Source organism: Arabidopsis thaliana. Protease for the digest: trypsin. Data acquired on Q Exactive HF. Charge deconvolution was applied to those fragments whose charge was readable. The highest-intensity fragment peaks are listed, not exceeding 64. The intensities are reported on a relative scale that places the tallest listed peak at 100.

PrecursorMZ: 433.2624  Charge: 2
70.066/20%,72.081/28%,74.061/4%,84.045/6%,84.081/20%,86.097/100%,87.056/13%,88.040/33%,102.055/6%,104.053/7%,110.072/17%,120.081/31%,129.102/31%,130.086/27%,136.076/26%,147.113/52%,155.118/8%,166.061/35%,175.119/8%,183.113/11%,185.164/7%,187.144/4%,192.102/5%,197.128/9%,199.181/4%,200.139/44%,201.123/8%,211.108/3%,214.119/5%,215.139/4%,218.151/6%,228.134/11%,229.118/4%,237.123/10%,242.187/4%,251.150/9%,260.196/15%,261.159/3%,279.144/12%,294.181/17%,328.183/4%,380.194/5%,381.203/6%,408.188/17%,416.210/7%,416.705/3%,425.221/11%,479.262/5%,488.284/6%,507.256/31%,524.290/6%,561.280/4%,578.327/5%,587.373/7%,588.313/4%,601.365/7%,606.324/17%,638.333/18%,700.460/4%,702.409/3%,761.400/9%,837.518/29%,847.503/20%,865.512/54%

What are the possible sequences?
  [+27.9949]-HLEVVIK (prob. 0.90)

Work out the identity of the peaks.
y1 at 147.11, y2 at 260.20, y5 at 587.37, y6 at 700.46, b1 at 166.06, b2 at 279.14, b3 at 408.19, b4 at 507.26, b5 at 606.32, y1-H2O at 129.10, y1-NH3 at 130.09, y2-H2O at 242.19, b5-H2O at 588.31, a2 at 251.15, a3 at 380.19, a4 at 479.26, a5 at 578.33, prec at 865.51, internal EV-CO at 201.12, internal EV-H2O at 211.11, internal EV at 229.12, imm V at 72.08, imm E-H2O at 84.05, imm K-NH3 at 84.08, imm L/I at 86.10, imm E at 102.06, imm H at 110.07

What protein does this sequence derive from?
Phragmoplastin DRP1B (DRP1B, Q84XF3), residues 290 to 296; it is shared, with other genes numbering 2.

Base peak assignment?
m/z 86.097 is assigned as imm L/I, that is, the immonium ion of leucine or isoleucine.

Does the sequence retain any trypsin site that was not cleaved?
No site was missed.